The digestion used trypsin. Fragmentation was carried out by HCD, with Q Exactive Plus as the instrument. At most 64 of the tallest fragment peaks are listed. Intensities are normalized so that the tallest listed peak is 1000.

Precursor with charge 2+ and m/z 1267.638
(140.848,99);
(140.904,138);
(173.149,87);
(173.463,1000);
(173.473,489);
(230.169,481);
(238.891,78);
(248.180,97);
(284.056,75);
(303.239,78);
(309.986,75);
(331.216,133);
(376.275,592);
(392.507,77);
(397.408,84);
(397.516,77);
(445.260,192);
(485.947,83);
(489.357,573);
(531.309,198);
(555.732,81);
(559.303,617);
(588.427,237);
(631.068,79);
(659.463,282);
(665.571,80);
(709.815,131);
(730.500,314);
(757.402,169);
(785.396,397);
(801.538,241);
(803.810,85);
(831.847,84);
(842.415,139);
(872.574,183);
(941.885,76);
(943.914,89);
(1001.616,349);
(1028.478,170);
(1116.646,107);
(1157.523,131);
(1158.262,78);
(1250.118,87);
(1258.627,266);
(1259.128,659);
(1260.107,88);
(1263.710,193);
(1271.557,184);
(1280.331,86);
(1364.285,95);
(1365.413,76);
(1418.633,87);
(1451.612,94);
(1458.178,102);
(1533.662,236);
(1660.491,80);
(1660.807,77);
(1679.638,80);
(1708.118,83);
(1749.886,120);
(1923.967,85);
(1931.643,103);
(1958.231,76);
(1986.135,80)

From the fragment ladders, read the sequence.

Precursor: m/z 1267.638; charge: 2+; neutral mass: 2533.261 Da.

With water plus a proton (19.018) as the starting point, the y ladder from the C-terminus reads:
y1 376.275: +357.257 = K(+229.16)
y2 489.357: +113.082 = L/I
y3 588.427: +99.070 = V
y4 659.463: +71.036 = A
y5 730.500: +71.037 = A
y6 801.538: +71.038 = A
y7 872.574: +71.036 = A
y8 1001.616: +129.042 = E
y9 1116.646: +115.030 = D
y10 1263.710: +147.064 = F
y(n) 1749.886: +486.176 = residues not identified by this step
MH+ minus the last y ion: 784.38 = residues not identified by this step

Reading the b ions from the N-terminus, with a proton (1.007) as the start:
b1 331.216: +330.209 = T with the terminal +229.16
b2 445.260: +114.044 = N
b3 559.303: +114.043 = N
b5 785.396: +226.093 = a gap (could be E + P, in either order)
b6 842.415: +57.019 = G
b(n) 1028.478: +186.063 = a gap (could be W, or A + D, or E + G, in either order)
b(n) 1157.523: +129.045 = E
b(n) 1271.557: +114.034 = N
b(n) 1418.633: +147.076 = F
b(n) 1533.662: +115.029 = D

So far the sequence reads [TMT6plex]-TNN<226.093>G<186.063>ENFDEAAAAVLK[TMT6plex], with masses in place of the unread parts. L = Leu or Ile.

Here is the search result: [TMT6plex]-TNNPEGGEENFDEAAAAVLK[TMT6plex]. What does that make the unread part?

PE accounts for the 226.093 gap (calc. 226.095).
GE accounts for the 186.063 gap (calc. 186.064).
The peptide's calculated mass is 2533.270 Da.

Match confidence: 99%
Explained peaks: 376.275: y1, 489.357: y2, 588.427: y3, 659.463: y4, 730.500: y5, 801.538: y6, 872.574: y7, 1001.616: y8, 1116.646: y9, 1263.710: y10, 1749.886: y15, 331.216: b1, 445.260: b2, 559.303: b3, 785.396: b5, 842.415: b6, 1028.478: b8, 1157.523: b9, 1271.557: b10, 1418.633: b11, 1533.662: b12, 531.309: a3, 757.402: a5, 1258.627: prec-H2O^2, 1259.128: prec-NH3^2, 230.169: cleaved tag